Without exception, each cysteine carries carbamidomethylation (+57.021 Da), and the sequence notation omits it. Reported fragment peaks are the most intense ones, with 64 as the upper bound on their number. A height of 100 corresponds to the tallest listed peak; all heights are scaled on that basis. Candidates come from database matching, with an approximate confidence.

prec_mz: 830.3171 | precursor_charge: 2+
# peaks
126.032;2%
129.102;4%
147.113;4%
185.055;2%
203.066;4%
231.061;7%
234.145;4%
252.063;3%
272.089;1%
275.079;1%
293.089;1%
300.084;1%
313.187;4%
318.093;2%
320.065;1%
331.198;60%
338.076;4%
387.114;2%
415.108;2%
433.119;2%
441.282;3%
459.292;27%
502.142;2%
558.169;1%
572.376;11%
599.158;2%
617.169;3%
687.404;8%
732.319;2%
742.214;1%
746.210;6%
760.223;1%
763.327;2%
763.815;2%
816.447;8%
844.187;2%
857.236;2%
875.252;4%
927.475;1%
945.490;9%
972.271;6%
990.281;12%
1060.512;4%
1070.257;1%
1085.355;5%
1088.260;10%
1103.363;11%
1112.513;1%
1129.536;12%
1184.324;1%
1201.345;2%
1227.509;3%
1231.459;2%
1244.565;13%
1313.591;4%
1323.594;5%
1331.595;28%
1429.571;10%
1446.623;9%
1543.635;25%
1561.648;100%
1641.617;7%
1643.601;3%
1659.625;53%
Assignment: DDSDS[Phospho]DEEDIKPSK
Match confidence: 99%
Mods: phosphorylation on S5 | Formula: C62H99N16O35P | Calculated mass: 1658.6196 Da | Mass error: +0.0 ppm | Intensity explained: 65% | Backbone bonds with an ion: 12 of 13 | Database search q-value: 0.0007 | Measured neutral mass: 1658.620 Da
Matched peaks:
y(1)-H2O 129.10
y(1) 147.11
a(2) 203.07
b(2) 231.06
y(2) 234.15
b(3)-H2O 300.08
y(3)-H2O 313.19
b(3) 318.09
y(3) 331.20
b(4)-H2O 415.11
b(4) 433.12
y(4)-H2O 441.28
y(4) 459.29
b(5)-H3PO4 502.14
y(5) 572.38
b(6)-H3PO4 617.17
y(6) 687.40
b(7)-H3PO4 746.21
y(7) 816.45
b(7) 844.19
b(8)-H3PO4 875.25
y(8)-H2O 927.48
y(8) 945.49
b(9)-H3PO4 990.28
y(9) 1060.51
b(9)-H2O 1070.26
b(9) 1088.26
b(10)-H3PO4 1103.36
y(10)-H3PO4 1129.54
b(10) 1201.35
y(10) 1227.51
b(11)-H3PO4 1231.46
y(11)-H3PO4 1244.57
y(12)-H3PO4 1331.60
y(12) 1429.57
y(13)-H3PO4 1446.62
precursor 1659.63

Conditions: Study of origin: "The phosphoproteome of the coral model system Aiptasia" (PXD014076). Sample: Exaiptasia diaphana. Recorded for this sample: material: whole anemones; extract: TiO2 phosphopeptide enrichment after high pH fractionation. The protease here was trypsin. Multiply charged fragments may be listed at their singly charged m/z, since the data were charge-deconvoluted.